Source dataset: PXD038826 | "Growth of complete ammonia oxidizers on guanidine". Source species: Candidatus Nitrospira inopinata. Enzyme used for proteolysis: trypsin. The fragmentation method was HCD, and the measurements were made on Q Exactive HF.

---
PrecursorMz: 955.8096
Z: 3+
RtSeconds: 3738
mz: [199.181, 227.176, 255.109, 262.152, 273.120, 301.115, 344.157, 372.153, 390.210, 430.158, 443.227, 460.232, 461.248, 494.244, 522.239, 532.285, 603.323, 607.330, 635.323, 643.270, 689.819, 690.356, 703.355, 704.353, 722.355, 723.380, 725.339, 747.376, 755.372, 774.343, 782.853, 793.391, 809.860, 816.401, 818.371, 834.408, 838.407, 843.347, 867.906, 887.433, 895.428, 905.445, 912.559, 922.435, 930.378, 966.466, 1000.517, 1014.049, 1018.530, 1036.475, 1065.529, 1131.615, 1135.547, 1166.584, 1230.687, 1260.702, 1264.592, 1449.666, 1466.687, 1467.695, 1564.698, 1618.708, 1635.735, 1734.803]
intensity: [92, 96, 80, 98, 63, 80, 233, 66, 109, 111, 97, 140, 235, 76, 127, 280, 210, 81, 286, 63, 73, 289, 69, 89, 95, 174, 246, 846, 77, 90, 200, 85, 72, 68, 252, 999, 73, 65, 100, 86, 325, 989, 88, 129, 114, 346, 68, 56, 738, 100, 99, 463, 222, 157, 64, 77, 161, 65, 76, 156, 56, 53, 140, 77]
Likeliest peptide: YMGGLLSAENVENADAVIIASGSAAAQSR, very strong
Elemental formula: C120H197N35O44S | Mass error: +3.3 ppm | Matched intensity: 67% | From protein: 2-oxoglutarate:ferredoxin oxidoredutase alpha subunit (forA, A0A0S4KPW9) | Location: 295-323
Peak assignments: 199.181: internal-LL-CO, 227.176: internal-LL, 262.152: y2, 301.115: internal-NAD, 372.153: internal-NADA, 390.210: y3, 430.158: internal-ENAD, 461.248: y4, 494.244: a5, 522.239: b5, 532.285: y5, 603.323: y6, 607.330: y13-NH3++, 635.323: b6, 690.356: y7, 722.355: b7, 747.376: y8, 793.391: b8, 816.401: y9-H2O, 834.408: y9, 887.433: y10-H2O, 905.445: y10, 922.435: b9, 1000.517: y11-H2O, 1018.530: y11, 1036.475: b10, 1131.615: y12, 1135.547: b11, 1230.687: y13, 1264.592: b12, 1449.666: b14, 1564.698: b15, 1618.708: b16-NH3, 1635.735: b16, 1734.803: b17